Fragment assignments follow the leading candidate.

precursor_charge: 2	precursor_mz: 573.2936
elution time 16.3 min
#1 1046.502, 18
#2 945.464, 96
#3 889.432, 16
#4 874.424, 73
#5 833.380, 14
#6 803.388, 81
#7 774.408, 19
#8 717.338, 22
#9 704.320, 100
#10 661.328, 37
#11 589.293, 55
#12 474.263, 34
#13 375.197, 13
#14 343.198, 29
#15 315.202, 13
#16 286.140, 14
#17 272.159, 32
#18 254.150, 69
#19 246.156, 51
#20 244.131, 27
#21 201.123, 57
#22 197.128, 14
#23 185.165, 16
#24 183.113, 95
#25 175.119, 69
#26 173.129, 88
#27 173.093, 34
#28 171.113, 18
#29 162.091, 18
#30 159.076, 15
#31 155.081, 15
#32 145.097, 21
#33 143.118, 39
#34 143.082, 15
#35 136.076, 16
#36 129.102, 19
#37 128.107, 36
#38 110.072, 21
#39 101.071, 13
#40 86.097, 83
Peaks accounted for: 175.119: y1, 246.156: y2, 375.197: y3, 474.263: y4, 589.293: y5, 704.320: y6, 803.388: y7, 874.424: y8, 945.464: y9, 1046.502: y10, 201.123: b2, 272.159: b3, 343.198: b4, 183.113: b2-H2O, 254.150: b3-H2O, 173.129: a2, 315.202: a4, 143.082: AA internal, 143.118: AV-CO internal, 145.097: TA-CO internal, 155.081: TA-H2O internal, 171.113: AV internal, 173.093: TA internal, 244.131: TAA internal, 286.140: AVD internal
Hits: {"VTAAVDDVEAR": "99%"}
Modified residues: none
Backbone bonds with an ion: 10 of 10
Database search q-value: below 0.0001
Taxon: Myxococcus xanthus
Measured neutral mass: 1144.573 Da
Residues whose order the peaks leave open: none

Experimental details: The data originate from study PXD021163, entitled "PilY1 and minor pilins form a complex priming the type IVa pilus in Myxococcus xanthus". Species sampled: Myxococcus xanthus DK 1622. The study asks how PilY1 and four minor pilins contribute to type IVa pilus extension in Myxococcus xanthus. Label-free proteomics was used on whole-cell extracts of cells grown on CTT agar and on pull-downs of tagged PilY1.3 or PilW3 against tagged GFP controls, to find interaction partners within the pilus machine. Experimental condition: strain: DK1622 derivative. Proteolysis was carried out with trypsin. The mass spectrometer was Q Exactive.